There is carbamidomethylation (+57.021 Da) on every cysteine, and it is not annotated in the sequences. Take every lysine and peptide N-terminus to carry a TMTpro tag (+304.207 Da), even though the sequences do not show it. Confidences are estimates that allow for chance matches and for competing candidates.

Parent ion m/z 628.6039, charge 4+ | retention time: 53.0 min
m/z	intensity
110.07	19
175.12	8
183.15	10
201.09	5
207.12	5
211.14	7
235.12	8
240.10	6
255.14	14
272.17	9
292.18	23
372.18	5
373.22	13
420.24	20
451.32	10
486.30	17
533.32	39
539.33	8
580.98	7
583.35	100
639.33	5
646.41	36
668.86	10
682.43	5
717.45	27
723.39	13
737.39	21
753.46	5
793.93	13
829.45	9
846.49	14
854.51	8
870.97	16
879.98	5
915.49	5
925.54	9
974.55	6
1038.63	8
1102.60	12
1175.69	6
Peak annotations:
175.12  y1 +R
272.17  y2 +P
373.22  y3 +T
486.30  y4 +L
583.35  y5 +P
292.18  y5 2+
682.43  y6 +V
753.46  y7 +A
854.51  y8 +T
925.54  y9 +A
1038.63  y10 +L
1175.69  y11 +H
420.24  b1 +D
533.32  b2 +L
646.41  b3 +L
717.45  b4 +A
846.49  b5 +E
974.55  b6 +Q
1102.60  b7 +Q
668.86  b9 2+ +PH
737.39  b10 2+ +H
793.93  b11 2+ +L
829.45  b12 2+ +A
879.98  b13 2+ +T
915.49  b14 2+ +A
255.14  y2-NH3
870.97  b13-H2O 2+
183.15  internal-PL-CO
201.09  internal-AE
207.12  internal-PH-CO
211.14  internal-PL
235.12  internal-PH
372.18  internal-PHH
110.07  H immonium
Ranking: {"DLLAEQQPHHLATAVPLTPR": 0.99}
Molecular formula: C106[13C]7H184N30[15N]2O32 | Theoretical neutral mass: 2510.3930 Da | Precursor mass error: -2.6 ppm | Matched intensity: 91% | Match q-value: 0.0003 | From protein: Endonuclease/exonuclease/phosphatase family domain-containing protein 1 (EEPD1, Q7L9B9) | Position in protein: 117-136 | Taxon: Homo sapiens | Residues the ladder does not order: P8-H9

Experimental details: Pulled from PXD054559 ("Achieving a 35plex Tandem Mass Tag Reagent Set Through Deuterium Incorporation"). The biological source of the sample is Homo sapiens. The sample: material: cells. The proteins underwent trypsin digestion. Fragmentation mode: HCD.